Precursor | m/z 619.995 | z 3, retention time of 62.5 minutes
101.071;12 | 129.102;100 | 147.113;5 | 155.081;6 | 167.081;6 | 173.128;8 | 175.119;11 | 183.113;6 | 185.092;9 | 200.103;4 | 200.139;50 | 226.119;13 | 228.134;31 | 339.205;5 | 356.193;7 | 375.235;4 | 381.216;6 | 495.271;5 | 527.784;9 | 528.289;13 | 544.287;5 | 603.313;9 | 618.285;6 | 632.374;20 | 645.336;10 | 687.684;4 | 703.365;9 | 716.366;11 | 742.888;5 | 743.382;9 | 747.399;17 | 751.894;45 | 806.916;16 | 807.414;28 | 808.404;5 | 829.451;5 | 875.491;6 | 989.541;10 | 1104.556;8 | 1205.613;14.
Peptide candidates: {"(+57.02)-VAQPSITDNKDGTVTVR": "leaning"}
Measured neutral mass: 1856.963 Da
Labelled peaks: imm(Q) at 101.071, a1 at 129.102, int(PS-H2O) at 167.081, y1 at 175.119, int(PS) at 185.092, int(AQ) at 200.103, a2 at 200.139, int(QP) at 226.119, b2 at 228.134, b3 at 356.193, y3 at 375.235, y9^2 at 495.271, y15^3 at 544.287, y11^2 at 603.313, y6 at 632.374, y13^2 at 703.365, y14-H2O^2 at 742.888, y14-NH3^2 at 743.382, y7 at 747.399, y14^2 at 751.894, y15-H2O^2 at 806.916, y15-NH3^2 at 807.414, y8 at 875.491, y9 at 989.541, y10 at 1104.556, y11 at 1205.613

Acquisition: Organism: Mus musculus. Conditions of this sample: genotype: wild type; material: bladder; extract: integral membrane fraction (carbonate-extracted); time: adult. Proteins were subjected to digestion with trypsin.